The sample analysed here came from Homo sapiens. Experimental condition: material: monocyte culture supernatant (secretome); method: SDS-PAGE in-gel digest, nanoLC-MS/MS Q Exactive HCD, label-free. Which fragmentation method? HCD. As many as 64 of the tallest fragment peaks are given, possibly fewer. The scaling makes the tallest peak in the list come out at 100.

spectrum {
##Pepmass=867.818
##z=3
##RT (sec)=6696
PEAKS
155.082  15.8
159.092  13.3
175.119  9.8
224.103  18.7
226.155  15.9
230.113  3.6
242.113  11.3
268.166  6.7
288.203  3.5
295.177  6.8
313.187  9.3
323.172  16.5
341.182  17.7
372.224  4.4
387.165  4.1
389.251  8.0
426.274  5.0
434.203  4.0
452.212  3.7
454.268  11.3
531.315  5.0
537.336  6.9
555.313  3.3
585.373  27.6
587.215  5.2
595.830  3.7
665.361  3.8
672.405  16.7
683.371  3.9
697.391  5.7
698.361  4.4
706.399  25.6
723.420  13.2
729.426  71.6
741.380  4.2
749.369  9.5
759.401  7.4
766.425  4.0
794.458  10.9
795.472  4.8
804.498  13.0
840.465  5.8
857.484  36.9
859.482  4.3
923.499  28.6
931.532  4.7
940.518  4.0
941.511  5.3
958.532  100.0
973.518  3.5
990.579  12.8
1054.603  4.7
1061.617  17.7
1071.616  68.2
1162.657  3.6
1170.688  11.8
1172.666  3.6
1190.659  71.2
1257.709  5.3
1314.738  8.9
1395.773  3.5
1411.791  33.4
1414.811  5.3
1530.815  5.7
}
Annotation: y1 +R 175.119, y2 +L 288.203, y3 +T 389.251, y5 +PV 585.373, y6 +S 672.405, y7 +G 729.426, y8 +Q 857.484, y9 +T 958.532, y10 +I 1071.616, y11 +V 1170.688, y12 +S 1257.709, y13 +G 1314.738, y14 +P 1411.791, y14^2 706.399, b2 +GP 155.082, b3 +L 268.166, b8 804.498, b9 +W 990.579, b10 +A 1061.617, b10^2 531.315, b11 +E 1190.659, b11^2 595.830, y3-NH3 372.224, y8-NH3 840.465, y9-H2O 940.518, y9-NH3 941.511, y14-H2O^2 697.391, a11 1162.657, internal-PGS-H2O 224.103, internal-PK 226.155, internal-TQ 230.113, internal-PGS 242.113, internal-PGSV 341.182, internal-WAE 387.165, internal-PGSVI 454.268, internal-PKPTL 537.336, internal-PGSVIT 555.313, internal-PKPTLW 723.420, Imm-W 159.092
Sequence: GPLPKPTLWAEPGSVITQGSPVTLR - firm
Elemental formula: C119H193N31O34; Monoisotopic mass: 2600.4326 Da; Intensity explained: 81%; Neutral mass: 2600.432 Da